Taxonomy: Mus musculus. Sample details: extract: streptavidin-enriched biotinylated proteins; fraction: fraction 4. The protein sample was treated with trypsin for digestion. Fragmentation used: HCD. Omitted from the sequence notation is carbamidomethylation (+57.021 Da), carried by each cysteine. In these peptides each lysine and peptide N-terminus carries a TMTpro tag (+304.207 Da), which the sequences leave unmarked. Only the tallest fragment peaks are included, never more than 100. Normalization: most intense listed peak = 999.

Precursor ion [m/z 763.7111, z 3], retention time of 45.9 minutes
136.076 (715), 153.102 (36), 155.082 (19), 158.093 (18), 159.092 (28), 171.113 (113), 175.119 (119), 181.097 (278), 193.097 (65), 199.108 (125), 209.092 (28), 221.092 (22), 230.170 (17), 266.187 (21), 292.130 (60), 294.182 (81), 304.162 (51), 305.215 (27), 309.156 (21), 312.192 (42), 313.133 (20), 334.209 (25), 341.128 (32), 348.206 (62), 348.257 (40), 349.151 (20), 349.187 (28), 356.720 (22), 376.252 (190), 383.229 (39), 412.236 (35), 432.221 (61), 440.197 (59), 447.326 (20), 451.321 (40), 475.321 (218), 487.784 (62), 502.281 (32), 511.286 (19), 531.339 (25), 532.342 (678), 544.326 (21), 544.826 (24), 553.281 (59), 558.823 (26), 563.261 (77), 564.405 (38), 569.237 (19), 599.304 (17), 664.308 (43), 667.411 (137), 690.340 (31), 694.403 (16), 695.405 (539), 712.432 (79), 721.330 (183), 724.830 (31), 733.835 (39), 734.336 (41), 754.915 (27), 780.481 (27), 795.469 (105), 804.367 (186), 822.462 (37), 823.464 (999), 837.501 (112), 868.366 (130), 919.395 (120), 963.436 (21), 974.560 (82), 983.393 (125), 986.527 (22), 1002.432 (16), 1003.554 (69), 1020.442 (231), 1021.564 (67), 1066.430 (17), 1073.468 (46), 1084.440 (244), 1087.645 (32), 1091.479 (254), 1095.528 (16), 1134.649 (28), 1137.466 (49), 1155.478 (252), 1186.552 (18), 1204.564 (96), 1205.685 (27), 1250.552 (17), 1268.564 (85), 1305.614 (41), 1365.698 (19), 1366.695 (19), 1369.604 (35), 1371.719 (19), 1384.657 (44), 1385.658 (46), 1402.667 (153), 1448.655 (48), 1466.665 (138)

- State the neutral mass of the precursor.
  The calculation (m/z − 1.00728) × 3 returns 2288.111 Da.

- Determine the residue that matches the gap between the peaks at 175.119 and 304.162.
  The separation is 129.043, consistent with glutamate (E) at residue mass 129.043.

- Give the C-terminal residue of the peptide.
  Arginine (R).

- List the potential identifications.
  AVGYQPTLATDM[Oxidation]GTMQER, probability 0.99

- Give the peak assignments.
  136.076 is imm Y, 158.093 is y1-NH3, 171.113 is int PT-CO, 175.119 is y1, 181.097 is int PT-H2O, 193.097 is int GY-CO, 199.108 is int PT, 221.092 is int GY, 292.130 is int YQ, 294.182 is int PTL-H2O, 304.162 is y2, 305.215 is whole tag, 312.192 is int PTL, 348.257 is a1, 349.151 is int GYQ, 376.252 is b1, 383.229 is int PTLA, 432.221 is y3, 447.326 is a2, 475.321 is b2, 532.342 is b3, 563.261 is y4, 569.237 is y10-H2O^2, 599.304 is int PTLATD, 664.308 is y5, 667.411 is a4, 695.405 is b4, 721.330 is y6, 724.830 is y13-H2O^2, 733.835 is y13^2, 734.336 is y13^2 M+1, 795.469 is a5, 804.367 is y7-CH4SO, 823.464 is b5, 868.366 is y7, 919.395 is y8-CH4SO, 983.393 is y8, 1003.554 is b7-H2O, 1020.442 is y9-CH4SO, 1021.564 is b7, 1066.430 is y9-H2O, 1084.440 is y9, 1091.479 is y10-CH4SO, 1134.649 is b8, 1137.466 is y10-H2O, 1155.478 is y10, 1204.564 is y11-CH4SO, 1205.685 is b9, 1250.552 is y11-H2O, 1268.564 is y11, 1305.614 is y12-CH4SO, 1369.604 is y12, 1402.667 is y13-CH4SO, 1448.655 is y13-H2O, 1466.665 is y13

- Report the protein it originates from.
  ATP synthase F(1) complex catalytic subunit beta, mitochondrial (Atp5f1b, P56480), residues 328 to 345.

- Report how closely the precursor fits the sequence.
  Calculated m/z 763.7107 implies an error of +0.6 ppm.

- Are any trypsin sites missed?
  No missed cleavages.

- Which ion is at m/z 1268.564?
  The signal at m/z 1268.564 corresponds to y11, namely the last 11 residues (LATDMGTMQER), charge 1+.